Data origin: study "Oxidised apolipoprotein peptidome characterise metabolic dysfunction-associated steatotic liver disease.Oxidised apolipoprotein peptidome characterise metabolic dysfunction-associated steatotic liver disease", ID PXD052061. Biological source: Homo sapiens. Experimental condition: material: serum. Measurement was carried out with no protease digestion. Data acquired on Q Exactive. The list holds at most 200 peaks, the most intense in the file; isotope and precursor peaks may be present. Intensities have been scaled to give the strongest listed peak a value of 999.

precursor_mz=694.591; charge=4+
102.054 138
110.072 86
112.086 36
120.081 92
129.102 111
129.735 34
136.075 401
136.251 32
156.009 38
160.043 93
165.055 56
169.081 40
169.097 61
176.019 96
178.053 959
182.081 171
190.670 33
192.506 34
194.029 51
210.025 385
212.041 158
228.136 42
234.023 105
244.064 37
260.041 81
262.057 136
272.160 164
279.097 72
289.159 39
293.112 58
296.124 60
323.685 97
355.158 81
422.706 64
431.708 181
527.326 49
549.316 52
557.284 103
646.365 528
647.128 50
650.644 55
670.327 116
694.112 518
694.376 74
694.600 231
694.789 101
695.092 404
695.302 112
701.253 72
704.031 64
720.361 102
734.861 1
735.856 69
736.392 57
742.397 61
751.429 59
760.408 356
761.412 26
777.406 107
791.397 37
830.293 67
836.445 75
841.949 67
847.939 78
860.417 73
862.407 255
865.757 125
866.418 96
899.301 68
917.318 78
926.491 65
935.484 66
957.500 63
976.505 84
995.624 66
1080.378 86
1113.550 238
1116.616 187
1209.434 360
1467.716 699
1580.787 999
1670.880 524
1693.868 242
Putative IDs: {"NGPYRQLFHPEQLITGKEDAANNY": "fairly confident"}
Molecular formula: C123H183N35O39
Share of listed intensity explained: 31%
Backbone bonds with an ion: 9 of 23
Taxon: Homo sapiens
Peak assignments: 1580.787 [b13+], 1467.716 [b12+], 136.075 [immonium Y], 1693.868 [b14+], 1113.550 [b9+], 182.081 [y1+], 272.160 [internal ITG], 102.054 [immonium E], 670.327 [b11++], 557.284 [b9++], 120.081 [immonium F], 110.072 [immonium H], 976.505 [b8+], 355.158 [internal PEQ], 279.097 [y2-NH3+], 926.491 [b16++], 296.124 [y2+], 112.086 [immonium R-NH3]